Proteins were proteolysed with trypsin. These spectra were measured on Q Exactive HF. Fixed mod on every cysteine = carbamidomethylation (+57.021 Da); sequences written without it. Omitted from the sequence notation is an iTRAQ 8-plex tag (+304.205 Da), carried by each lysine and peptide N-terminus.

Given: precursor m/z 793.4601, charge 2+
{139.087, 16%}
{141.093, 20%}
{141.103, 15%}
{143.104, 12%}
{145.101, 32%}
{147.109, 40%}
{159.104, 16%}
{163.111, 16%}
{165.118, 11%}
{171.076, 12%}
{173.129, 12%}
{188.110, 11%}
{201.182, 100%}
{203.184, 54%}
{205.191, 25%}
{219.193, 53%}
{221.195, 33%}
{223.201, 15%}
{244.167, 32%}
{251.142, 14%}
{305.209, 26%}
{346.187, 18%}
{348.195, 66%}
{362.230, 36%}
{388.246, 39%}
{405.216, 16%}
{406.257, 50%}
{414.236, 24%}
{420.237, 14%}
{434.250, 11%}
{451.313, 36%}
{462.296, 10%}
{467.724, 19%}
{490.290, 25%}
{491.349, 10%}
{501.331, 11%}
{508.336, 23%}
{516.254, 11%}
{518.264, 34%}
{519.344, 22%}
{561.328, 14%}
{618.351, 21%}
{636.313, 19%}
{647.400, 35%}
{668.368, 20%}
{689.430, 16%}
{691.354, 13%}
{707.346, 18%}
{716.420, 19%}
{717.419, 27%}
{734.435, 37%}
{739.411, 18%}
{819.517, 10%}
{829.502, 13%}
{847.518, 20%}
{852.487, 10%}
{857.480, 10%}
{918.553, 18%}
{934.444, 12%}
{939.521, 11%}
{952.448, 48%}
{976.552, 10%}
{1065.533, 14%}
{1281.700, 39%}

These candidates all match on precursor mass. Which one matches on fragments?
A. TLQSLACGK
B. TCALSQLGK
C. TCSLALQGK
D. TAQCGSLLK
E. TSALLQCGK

TLQSLACGK, candidate A.

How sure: 99%
Assignments: b(1) 406.26, b(4) 734.44, y(1) 451.31, b(3) 647.40, cleaved tag 305.21, y(2) 508.34, b(2) 519.34, b(5) 847.52, y(3) 668.37, b(4)-H2O 716.42, b(6) 918.55, y(4) 739.41, b(5)-H2O 829.50, y(6) 939.52, b(2)-H2O 501.33, a(5) 819.52, y(5) 852.49, a(2) 491.35